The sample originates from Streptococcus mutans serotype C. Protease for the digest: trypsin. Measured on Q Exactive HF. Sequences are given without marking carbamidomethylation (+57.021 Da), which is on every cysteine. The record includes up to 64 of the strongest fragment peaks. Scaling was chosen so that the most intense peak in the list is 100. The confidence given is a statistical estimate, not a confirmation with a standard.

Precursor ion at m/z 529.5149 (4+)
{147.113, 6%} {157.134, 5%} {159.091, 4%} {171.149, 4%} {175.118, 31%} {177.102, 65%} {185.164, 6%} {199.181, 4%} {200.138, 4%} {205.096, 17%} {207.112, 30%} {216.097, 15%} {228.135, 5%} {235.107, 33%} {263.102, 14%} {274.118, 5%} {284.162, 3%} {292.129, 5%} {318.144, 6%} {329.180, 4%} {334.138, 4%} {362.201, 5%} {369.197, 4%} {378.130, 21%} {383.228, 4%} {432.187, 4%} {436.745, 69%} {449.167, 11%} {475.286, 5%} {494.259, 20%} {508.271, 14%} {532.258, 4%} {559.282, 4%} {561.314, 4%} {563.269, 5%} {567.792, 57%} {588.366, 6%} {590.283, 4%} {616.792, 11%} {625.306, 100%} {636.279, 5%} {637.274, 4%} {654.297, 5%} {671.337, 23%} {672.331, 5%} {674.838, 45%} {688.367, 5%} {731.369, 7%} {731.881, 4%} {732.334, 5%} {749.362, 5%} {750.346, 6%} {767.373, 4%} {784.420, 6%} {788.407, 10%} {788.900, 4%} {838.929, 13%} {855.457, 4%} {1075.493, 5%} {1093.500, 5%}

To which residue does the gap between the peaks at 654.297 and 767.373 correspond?
The spacing comes out at 113.076. That corresponds to leucine or isoleucine (L/I), residue mass 113.084.

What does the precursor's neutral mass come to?
In daltons, 2114.030, from (m/z − 1.00728) × 4.

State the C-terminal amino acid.
R (arginine).

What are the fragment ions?
175.118 → y1 +R
688.367 → y5
436.745 → y7^2 +AL
494.259 → y8^2 +D
567.792 → y9^2 +F
625.306 → y10^2 +D
674.838 → y11^2 +V
788.407 → y13^2 +NL
838.929 → y14^2 +T
205.096 → b2 +GF
292.129 → b3 +S
654.297 → b6 +FTN
767.373 → b7 +L
508.271 → y4-NH3
671.337 → y5-NH3
784.420 → y6-NH3
855.457 → y7-NH3
559.282 → y9-NH3^2
616.792 → y10-NH3^2
274.118 → b3-H2O
636.279 → b6-H2O
749.362 → b7-H2O
750.346 → b7-NH3
177.102 → a2
200.138 → int. NL-CO
207.112 → int. FS-CO
216.097 → int. TN
228.135 → int. NL
235.107 → int. FS
263.102 → int. DF
329.180 → int. TNL
334.138 → int. FDA
378.130 → int. DFD
449.167 → int. DFDA

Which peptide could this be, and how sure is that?
GFSFTNLVDFDALYGHRR 99%